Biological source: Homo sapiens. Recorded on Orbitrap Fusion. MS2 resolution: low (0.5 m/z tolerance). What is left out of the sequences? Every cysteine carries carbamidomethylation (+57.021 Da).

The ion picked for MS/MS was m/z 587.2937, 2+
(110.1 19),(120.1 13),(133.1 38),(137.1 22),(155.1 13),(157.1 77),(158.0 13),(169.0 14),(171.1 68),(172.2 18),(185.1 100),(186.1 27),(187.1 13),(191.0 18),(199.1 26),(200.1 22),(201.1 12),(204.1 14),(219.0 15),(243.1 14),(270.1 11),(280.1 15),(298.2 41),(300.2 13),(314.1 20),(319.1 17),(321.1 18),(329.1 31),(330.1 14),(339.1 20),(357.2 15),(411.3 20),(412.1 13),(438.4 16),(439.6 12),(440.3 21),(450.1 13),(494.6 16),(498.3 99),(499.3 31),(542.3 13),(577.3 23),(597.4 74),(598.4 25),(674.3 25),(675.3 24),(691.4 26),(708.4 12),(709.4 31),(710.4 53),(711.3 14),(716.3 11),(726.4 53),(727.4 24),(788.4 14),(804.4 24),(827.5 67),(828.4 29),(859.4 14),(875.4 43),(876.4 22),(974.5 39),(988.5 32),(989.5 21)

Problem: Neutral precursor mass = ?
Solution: It is 1172.573 Da, since (m/z − 1.00728) × 2 gives that value.

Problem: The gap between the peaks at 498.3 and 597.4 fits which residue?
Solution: Observed difference: 99.1. Matching residue: valine (V). Residue mass: 99.1.

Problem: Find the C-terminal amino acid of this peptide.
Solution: Arginine [R].

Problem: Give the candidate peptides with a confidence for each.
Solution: EGCTEVSLLR(+10.01)
Estimated probability: 99%

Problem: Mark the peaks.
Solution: 185.1 y1 | 298.2 y2 | 411.3 y3 | 498.3 y4 | 597.4 y5 | 726.4 y6 | 827.5 y7 | 187.1 b2 | 577.3 b5 | 280.1 y2-H2O | 708.4 y6-H2O | 709.4 y6-NH3 | 169.0 b2-H2O | 329.1 b3-H2O | 319.1 a3 | 499.3 y4 isotope | 598.4 y5 isotope | 727.4 y6 isotope | 828.4 y7 isotope

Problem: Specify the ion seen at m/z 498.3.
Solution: Peak at m/z 498.3, assigned y4: the last 4 residues (SLLR), charge 1+.

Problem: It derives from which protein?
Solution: Heterogeneous nuclear ribonucleoprotein U-like protein 2 (HNRNPUL2, Q1KMD3), residues 306 to 315.